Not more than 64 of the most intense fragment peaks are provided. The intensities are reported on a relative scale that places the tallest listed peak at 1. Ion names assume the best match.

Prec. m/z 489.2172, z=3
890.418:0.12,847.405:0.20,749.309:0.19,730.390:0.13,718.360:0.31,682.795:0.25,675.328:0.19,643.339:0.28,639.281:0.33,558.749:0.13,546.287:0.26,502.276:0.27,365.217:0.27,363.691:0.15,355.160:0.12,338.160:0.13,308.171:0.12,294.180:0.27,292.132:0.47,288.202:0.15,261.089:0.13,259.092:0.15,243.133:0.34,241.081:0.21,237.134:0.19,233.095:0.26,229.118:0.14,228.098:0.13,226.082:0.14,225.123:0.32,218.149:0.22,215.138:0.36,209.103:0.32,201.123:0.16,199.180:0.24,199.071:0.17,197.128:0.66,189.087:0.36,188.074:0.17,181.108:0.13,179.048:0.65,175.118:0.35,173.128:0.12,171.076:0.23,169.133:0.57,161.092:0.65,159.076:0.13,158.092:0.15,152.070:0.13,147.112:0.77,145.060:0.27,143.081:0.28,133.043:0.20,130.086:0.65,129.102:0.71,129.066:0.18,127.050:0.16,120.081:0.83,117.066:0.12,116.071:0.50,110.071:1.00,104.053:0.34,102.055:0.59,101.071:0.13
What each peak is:
  147.112 y(1)+ +K
  294.180 y(2)+ +F
  365.217 y(3)+ +A
  502.276 y(4)+ +H
  730.390 y(6)+ +EV
  890.418 y(7)+ +C(+57.02)
  639.281 y(11)++
  682.795 y(12)++ +S
  189.087 b(2)+ +TS
  129.102 y(1)-H2O+
  130.086 y(1)-NH3+
  171.076 b(2)-H2O+
  228.098 b(3)-H2O+
  161.092 a(2)+
  308.171 int(VHA)
  102.055 imm. E
  110.071 imm. H
  120.081 imm. F
  133.043 imm. C(cam)
Suggested sequence: TSGSENC(+57.02)EVHAFK (near certain, 99%)
Monoisotopic mass: 1464.6303 Da | Bonds covered: 8 of 12 | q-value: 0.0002

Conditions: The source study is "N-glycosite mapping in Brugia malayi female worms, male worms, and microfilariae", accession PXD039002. Species: Brugia malayi. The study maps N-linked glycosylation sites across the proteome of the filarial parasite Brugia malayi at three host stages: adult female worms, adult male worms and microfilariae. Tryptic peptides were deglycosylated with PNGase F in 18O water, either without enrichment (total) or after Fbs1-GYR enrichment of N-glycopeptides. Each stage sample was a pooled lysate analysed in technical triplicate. Conditions of this sample: material: microfilariae; time: microfilariae; treatment: PNGase F deglycosylation in 18O water; extract: total tryptic peptides (no enrichment). Cleaved with trypsin. The measurements used Q Exactive as the mass spectrometer and HCD for fragmentation.